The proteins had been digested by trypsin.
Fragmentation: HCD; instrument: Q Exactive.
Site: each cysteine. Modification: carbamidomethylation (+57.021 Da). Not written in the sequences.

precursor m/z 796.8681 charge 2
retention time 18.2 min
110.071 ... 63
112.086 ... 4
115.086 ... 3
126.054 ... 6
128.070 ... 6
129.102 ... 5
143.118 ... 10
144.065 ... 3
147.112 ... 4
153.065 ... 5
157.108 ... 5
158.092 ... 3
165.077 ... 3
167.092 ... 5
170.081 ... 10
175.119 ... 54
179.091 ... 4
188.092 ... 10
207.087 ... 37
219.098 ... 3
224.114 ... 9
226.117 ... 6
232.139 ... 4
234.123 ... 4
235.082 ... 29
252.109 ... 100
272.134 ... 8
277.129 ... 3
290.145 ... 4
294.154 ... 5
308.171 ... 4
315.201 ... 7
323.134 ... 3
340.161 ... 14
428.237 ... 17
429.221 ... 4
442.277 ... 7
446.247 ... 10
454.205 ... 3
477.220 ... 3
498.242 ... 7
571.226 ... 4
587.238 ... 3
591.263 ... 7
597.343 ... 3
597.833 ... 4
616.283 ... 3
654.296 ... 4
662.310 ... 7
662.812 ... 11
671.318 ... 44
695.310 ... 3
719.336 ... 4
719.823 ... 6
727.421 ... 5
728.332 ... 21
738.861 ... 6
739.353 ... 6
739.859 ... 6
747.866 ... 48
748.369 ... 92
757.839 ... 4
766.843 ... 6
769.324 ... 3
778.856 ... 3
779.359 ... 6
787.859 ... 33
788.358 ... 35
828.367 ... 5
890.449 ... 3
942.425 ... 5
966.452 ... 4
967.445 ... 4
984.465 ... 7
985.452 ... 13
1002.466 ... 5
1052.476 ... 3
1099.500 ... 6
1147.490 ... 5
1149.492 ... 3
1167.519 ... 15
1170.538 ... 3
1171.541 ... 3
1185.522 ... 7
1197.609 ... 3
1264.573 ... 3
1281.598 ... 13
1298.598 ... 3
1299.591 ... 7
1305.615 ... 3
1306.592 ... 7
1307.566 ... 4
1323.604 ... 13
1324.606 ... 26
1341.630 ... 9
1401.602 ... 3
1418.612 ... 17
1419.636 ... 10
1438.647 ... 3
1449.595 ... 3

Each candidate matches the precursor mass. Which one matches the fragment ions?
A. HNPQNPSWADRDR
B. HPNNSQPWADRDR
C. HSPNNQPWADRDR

A: HNPQNPSWADRDR. Looking at matched b and y ions, we get 12 for A, 6 for B and 6 for C.

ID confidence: 99%
Peak annotations: 175.12: y1, 290.15: y2, 446.25: y3, 1002.47: y8, 1341.63: y11, 671.32: y11^2+, 728.33: y12^2+, 252.11: b2, 477.22: b4, 591.26: b5, 1147.49: b10, 1418.61: b12, 157.11: y1-18, 158.09: y1-17, 272.13: y2-18, 428.24: y3-18, 429.22: y3-17, 984.47: y8-18, 985.45: y8-17, 1324.61: y11-17, 662.31: y11-18^2+, 1438.65: y12-17, 719.34: y12-18^2+, 719.82: y12-17^2+, 235.08: b2-17, 1401.60: b12-17, 224.11: a2, 787.86: p-18^2+, 788.36: p-17^2+, 226.12: int PQ, 340.16: int NPQ, 454.21: int NPQN, 110.07: immonium H, 112.09: immonium R-17, 662.81: y11-18^2+ isotope